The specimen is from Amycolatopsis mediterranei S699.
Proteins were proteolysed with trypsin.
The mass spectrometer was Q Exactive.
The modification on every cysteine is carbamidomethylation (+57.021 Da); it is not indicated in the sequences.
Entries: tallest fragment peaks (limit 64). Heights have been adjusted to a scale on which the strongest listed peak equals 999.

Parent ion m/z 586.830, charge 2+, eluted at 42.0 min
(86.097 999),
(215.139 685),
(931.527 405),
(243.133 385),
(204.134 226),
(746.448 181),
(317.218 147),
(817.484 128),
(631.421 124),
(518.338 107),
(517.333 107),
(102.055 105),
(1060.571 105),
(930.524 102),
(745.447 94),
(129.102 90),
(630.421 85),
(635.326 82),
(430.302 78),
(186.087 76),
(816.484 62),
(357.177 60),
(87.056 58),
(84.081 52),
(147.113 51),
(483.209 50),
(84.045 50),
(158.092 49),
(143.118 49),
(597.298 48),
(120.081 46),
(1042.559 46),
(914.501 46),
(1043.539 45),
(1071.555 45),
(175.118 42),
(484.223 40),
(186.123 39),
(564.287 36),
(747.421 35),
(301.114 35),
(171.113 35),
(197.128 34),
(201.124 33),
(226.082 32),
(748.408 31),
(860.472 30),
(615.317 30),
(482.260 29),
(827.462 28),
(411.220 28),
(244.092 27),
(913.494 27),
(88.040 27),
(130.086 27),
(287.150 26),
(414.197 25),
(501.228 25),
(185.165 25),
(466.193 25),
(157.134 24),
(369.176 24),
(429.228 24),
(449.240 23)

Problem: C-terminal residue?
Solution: The residue is lysine (K).

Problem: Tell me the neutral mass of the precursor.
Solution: Taking the proton mass 1.00728 off the m/z and then multiplying by 2 gives 1171.645 Da.

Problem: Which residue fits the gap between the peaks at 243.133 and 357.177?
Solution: A residue mass of 114.043, that of asparagine (N), matches the observed gap of 114.044.

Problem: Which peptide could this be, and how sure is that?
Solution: {"LENADLSLLGK": "high, 99%"}

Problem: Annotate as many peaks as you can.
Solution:
84.045 → Imm-E-H2O
84.081 → Imm-K-NH3
86.097 → Imm-L/I
87.056 → Imm-N
88.040 → Imm-D
102.055 → Imm-E
129.102 → y1-H2O
130.086 → y1-NH3
143.118 → int LG-CO
147.113 → y1
158.092 → int NA-CO
171.113 → int LG
186.087 → int NA
186.123 → y2-H2O
201.124 → int LS
204.134 → y2
215.139 → a2
226.082 → int EN-H2O
243.133 → b2
244.092 → int EN
301.114 → int NAD
317.218 → y3
357.177 → b3
414.197 → int NADL
430.302 → y4
517.333 → y5
630.421 → y6
745.447 → y7
816.484 → y8
913.494 → y9-NH3
930.524 → y9